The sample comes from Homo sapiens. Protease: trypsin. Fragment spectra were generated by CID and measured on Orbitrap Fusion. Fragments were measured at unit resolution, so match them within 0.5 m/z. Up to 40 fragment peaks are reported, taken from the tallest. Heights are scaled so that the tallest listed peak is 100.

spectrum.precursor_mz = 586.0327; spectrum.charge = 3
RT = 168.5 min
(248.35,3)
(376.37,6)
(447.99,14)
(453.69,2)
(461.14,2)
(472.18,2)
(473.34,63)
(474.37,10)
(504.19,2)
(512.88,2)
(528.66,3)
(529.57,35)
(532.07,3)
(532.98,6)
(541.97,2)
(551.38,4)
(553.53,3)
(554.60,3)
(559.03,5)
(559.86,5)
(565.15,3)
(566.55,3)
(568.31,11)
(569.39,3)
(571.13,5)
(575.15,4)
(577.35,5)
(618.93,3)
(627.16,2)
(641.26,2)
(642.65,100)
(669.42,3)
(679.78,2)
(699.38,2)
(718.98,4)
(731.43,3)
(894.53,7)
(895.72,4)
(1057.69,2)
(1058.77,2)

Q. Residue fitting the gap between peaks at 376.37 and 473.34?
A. For a gap of 96.97, the match is proline (P), with residue mass 97.05.

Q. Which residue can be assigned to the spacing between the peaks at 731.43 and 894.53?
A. The residue matching the gap of 163.10 is tyrosine (Y), residue mass 163.06.

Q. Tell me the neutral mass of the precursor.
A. The neutral mass is 1755.076 Da, from (m/z − 1.00728) × 3.

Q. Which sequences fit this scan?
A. [+229.1629]-AFIAVYYLLPK[+229.1629]
Conf.: confident

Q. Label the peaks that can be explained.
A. 376.37 is y1; 473.34 is y2; 699.38 is y4; 731.43 is b5; 894.53 is b6; 447.99 is b6++; 1057.69 is b7; 529.57 is b7++; 642.65 is b9++; 568.31 is y3-H2O; 474.37 is y2 13C; 895.72 is b6 13C

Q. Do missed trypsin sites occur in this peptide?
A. No, none.

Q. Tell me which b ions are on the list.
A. b5, b6, b7 and b9.

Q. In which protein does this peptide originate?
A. Cyclin-D1-binding protein 1 (CCNDBP1, O95273), residues 98 to 108.